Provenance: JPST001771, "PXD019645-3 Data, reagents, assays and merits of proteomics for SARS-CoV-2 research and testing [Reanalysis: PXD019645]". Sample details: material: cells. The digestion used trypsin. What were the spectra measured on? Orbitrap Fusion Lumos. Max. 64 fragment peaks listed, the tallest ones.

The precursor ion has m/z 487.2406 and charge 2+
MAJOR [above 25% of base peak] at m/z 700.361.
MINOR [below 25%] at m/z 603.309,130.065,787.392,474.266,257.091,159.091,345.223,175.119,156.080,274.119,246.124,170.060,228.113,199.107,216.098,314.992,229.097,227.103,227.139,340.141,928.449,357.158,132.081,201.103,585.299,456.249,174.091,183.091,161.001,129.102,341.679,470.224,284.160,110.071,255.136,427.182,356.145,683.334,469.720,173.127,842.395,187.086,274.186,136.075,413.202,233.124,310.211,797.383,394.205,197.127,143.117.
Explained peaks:
175.12	y1+ +R
274.19	y2+ +V
345.22	y3+ +A
474.27	y4+ +E
603.31	y5+ +E
700.36	y6+ +P
787.39	y7+ +S
274.12	b2+ +WS
585.30	y5-H2O+
683.33	y6-NH3+
341.68	y6-H2O++
246.12	a2+
199.11	int. PE-CO
227.10	int. PE
356.15	int. PEE
427.18	int. PEEA
159.09	immonium W
Best candidate: WSPEEAVR
Posterior probability: 0.99
Molecular formula: C43H64N12O14
Theoretical neutral mass: 972.4665 Da
Bond coverage: 7 of 7